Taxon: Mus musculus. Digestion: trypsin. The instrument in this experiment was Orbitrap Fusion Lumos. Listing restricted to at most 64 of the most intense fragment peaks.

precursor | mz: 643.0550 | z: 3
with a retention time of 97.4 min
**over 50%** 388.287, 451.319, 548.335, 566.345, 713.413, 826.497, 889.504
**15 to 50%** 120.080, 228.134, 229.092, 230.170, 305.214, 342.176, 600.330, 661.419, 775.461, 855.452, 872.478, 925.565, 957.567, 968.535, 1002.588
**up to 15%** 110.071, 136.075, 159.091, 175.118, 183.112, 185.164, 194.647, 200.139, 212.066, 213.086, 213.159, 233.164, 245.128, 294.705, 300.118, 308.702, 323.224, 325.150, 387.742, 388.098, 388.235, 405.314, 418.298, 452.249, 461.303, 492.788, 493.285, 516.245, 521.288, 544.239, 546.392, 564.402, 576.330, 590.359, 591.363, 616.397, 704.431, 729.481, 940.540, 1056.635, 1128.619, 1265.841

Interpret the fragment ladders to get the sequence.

With a charge of 3+, the precursor at m/z 643.0550 amounts to 1926.143 Da as a neutral molecule.

y-ion series, C-terminus onward, starting at 19.018 (water plus a proton):
y1 451.319: +432.301 = K(+304.21)
y2 566.345: +115.026 = D
y3 713.413: +147.068 = F
y4 826.497: +113.084 = L/I
y5 925.565: +99.068 = V
The last y ion falls 1001.59 short of MH+, which corresponds to an unresolved gap

b ladder from the N-terminus, baseline proton = 1.007:
b2 548.335: +547.328 = tentatively D + K(+304.21), order unknown
b3 661.419: +113.084 = L/I
b4 775.461: +114.042 = N
b5 889.504: +114.043 = N
b6 1002.588: +113.084 = L/I

So far the sequence reads <547.328>LNNLVLFDK(+304.21), with masses in place of the unread parts. I and L are not distinguished.

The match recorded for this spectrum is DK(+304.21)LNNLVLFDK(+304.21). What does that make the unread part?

Gap 547.328 -> DK(+304.21) (547.329)
The whole peptide comes to 1926.144 Da, against 1926.143 measured.

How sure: 0.99
Peak assignments:
| m/z | ion |
|---|---|
| 120.08 | Imm-F |
| 185.16 | int. LV-CO |
| 200.14 | int. LN-CO |
| 213.16 | int. LV |
| 228.13 | int. LN |
| 229.09 | int. NN |
| 305.21 | intact tag |
| 342.18 | int. LNN |
| 388.24 | b4++ |
| 451.32 | y1+ |
| 492.79 | b6-H2O++ |
| 493.29 | b6-NH3++ |
| 546.39 | int. K(+304.21)L |
| 548.34 | b2+ |
| 566.35 | y2+ |
| 661.42 | b3+ |
| 713.41 | y3+ |
| 775.46 | b4+ |
| 826.50 | y4+ |
| 872.48 | b5-NH3+ |
| 889.50 | b5+ |
| 925.57 | y5+ |
| 1002.59 | b6+ |